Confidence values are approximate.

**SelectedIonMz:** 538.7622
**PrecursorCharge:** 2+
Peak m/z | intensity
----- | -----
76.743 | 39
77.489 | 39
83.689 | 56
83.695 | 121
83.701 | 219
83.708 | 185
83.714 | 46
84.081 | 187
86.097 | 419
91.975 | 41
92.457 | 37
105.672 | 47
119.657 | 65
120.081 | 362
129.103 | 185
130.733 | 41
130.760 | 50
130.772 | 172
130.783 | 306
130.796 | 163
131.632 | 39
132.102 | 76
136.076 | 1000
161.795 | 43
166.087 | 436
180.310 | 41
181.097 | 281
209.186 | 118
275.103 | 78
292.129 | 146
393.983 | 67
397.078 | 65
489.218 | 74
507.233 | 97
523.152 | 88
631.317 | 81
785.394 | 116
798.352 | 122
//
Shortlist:
* YQGPHNTLF - confident, 98%
Modifications: none
Monoisotopic mass: 1075.5087 Da
Precursor error: +1.1 ppm
Intensity explained: 48%
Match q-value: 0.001
Protein: Integrin alpha-4 (ITGA4, P13612)
Residues: 44-52
Species: Homo sapiens
Order taken from the database: Y1-Q2, G3-P4, H5-T7
Peak assignments: 166.087 is y1, 631.317 is y5, 785.394 is y7, 292.129 is b2, 798.352 is b7, 275.103 is b2-NH3, 86.097 is Imm-L/I, 120.081 is Imm-F, 136.076 is Imm-Y

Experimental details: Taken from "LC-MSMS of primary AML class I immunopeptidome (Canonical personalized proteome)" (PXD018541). Organism of origin: Homo sapiens. Sample details: material: leukemic blasts; clinical group: acute myeloid leukemia; extract: MHC class I peptides. Undigested sample; no protease applied. Instrument | Q Exactive HF.